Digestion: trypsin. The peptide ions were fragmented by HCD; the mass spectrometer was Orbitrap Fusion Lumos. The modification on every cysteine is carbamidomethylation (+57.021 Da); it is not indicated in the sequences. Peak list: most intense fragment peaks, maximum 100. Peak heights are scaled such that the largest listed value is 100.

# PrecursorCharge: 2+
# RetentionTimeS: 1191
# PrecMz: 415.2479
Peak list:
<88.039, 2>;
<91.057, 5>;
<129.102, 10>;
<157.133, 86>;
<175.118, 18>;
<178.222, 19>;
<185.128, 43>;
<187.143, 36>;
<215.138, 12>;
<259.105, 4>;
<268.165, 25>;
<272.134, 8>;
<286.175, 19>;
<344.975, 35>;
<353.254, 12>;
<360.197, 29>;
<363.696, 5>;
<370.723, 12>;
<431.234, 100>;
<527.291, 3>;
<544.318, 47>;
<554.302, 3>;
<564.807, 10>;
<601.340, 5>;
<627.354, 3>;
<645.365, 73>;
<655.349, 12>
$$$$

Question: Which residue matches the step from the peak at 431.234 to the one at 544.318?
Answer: Gap of 113.084 observed, consistent with residue mass 113.084 for leucine or isoleucine (L/I).

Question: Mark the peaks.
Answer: 431.234 [y4], 157.133 [a2], 645.365 [y6], 544.318 [y5], 185.128 [b2], 187.143 [internal LT-CO], 360.197 [y3], 268.165 [b3-H2O], 286.175 [b3], 175.118 [y1], 370.723 [y7-H2O++], 215.138 [internal LT], 272.134 [y2-NH3], 627.354 [y6-H2O], 527.291 [y5-NH3]

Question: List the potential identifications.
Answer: ALTLAANR
Reliability: almost certain, 99%
Other candidates: -

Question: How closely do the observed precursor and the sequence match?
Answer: theoretical_mz=415.2482; error=-0.6 ppm.

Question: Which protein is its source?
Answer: ATP synthase gamma chain (atpG, A0R201), residues 276 to 283.

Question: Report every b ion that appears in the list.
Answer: b2 and b3.